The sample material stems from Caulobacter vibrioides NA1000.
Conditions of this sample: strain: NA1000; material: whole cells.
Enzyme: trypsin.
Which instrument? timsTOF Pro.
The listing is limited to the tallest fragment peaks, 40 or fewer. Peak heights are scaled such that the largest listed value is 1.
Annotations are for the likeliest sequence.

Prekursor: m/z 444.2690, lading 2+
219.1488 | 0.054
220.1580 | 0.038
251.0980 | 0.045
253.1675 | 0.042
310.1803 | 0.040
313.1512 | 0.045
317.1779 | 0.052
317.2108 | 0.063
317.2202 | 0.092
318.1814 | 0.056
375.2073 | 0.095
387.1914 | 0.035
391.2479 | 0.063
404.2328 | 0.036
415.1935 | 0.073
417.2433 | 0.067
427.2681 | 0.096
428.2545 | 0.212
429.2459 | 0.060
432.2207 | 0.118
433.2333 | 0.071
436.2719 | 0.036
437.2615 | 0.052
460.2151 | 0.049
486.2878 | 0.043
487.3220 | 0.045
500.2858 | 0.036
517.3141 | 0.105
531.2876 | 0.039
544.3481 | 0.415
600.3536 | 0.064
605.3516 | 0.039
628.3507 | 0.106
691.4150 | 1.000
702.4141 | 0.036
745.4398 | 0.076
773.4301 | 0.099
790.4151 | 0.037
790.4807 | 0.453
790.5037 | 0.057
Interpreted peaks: 500.2858 b4 | 544.3481 y4 | 628.3507 b5
Top candidate: TLERQIK (prob. 90%)
Modifications: none
Monoisotopic mass: 886.5236 Da
Matched intensity: 13%
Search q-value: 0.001
Source protein: histidine kinase (CA606_04430, A0A290MIM5)
Location: 121-127
Protein's organism: Caulobacter vibrioides
Measured neutral mass: 886.523 Da
Order not fixed by the main ion series: T1-E3, I6-K7